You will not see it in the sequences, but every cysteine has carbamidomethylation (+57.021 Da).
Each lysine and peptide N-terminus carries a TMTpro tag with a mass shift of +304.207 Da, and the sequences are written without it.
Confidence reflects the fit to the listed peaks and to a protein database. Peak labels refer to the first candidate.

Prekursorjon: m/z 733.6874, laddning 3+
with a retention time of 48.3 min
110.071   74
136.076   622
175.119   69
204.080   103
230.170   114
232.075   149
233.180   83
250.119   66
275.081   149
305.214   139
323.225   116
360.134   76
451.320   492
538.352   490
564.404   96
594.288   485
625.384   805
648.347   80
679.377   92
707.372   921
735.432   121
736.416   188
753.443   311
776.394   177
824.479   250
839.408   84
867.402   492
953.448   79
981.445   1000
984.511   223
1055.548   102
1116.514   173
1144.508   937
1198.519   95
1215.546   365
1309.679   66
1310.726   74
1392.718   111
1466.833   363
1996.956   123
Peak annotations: b5+ = 981.445, b6+ = 1144.508, b3+ = 707.372, y3+ = 625.384, Imm-Y = 136.076, b4+ = 867.402, y1+ = 451.320, y2+ = 538.352, b2+ = 594.288, b7+ = 1215.546, y4+ = 753.443, y5+ = 824.479, y6+ = 984.511, y4-NH3+ = 736.416, a6+ = 1116.514, int CN = 275.081, int AC = 232.075, cleaved tag = 305.214, y4-H2O+ = 735.432, int AC-CO = 204.080, y7+ = 1055.548, b7-NH3+ = 1198.519, a3+ = 679.377, a4+ = 839.408, a5+ = 953.448, int CAQ = 360.134
Sequence: CELCNYACAQSSK, 99%
Mods: only the fixed ones | Calculated mass: 2198.0415 Da | Matched intensity: 85% | Bonds covered: 11 of 12 | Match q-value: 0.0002 | Neutral mass: 2198.040 Da

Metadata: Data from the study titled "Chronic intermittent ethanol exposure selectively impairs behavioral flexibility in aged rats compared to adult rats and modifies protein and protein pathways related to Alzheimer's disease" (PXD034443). The material is from Rattus norvegicus. Recorded for this sample: material: hippocampus; time: aged (70 weeks old at start); tmt mix: ethanol gavage and water gavage rats; fraction: 1. Peptides were generated by digestion with trypsin. Tandem mass spectra were obtained on Q Exactive HF.